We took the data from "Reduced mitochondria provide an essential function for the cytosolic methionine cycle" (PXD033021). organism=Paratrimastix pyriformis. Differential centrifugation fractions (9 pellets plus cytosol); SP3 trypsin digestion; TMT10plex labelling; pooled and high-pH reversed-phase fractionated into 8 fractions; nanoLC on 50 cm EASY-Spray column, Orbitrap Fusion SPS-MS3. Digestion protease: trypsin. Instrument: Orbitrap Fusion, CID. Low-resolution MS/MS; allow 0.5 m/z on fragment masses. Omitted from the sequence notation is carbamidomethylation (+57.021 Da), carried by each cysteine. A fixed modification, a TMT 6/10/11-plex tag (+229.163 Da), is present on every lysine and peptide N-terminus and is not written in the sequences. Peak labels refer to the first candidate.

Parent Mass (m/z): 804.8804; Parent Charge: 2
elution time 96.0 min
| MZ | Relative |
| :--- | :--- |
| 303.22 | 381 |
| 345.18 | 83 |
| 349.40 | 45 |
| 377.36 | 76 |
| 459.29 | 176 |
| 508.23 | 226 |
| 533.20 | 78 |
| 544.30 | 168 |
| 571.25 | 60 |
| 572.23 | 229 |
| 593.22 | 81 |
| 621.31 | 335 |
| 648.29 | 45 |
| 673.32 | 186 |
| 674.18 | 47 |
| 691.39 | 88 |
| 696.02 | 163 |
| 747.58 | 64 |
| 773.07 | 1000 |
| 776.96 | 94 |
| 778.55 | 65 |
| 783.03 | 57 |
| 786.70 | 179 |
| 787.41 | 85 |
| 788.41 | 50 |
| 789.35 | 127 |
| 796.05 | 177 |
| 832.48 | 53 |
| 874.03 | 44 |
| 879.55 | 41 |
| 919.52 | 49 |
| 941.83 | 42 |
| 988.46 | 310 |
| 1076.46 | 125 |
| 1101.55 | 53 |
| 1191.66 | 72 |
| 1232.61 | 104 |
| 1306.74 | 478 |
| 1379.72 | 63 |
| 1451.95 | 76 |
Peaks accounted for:
y_2: 303.22
y_4: 533.20
y_5: 648.29
y_8: 988.46
y_9: 1101.55
y_10: 1232.61
b_1: 377.36
b_2: 508.23
b_3: 621.31
b_5: 832.48
b_7: 1076.46
b_8: 1191.66
b_9: 1306.74
a_1: 349.40
a_3: 593.22
prec-18^2+: 796.05
Assignment: FMIPNEDDDQR (prob. 99%)
Formula: C65[13C]4H106N17[15N]O24S
Mass error: +0.6 ppm
Share of listed intensity explained: 45%
Cleavages seen: 8 of 10
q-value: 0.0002
Protein match: GPI mannosyltransferase I (PAPYR_3436, A0ABQ8UMK2)
Taxon: Paratrimastix pyriformis
Residues whose order the peaks leave open: P4-N5, Q10-R11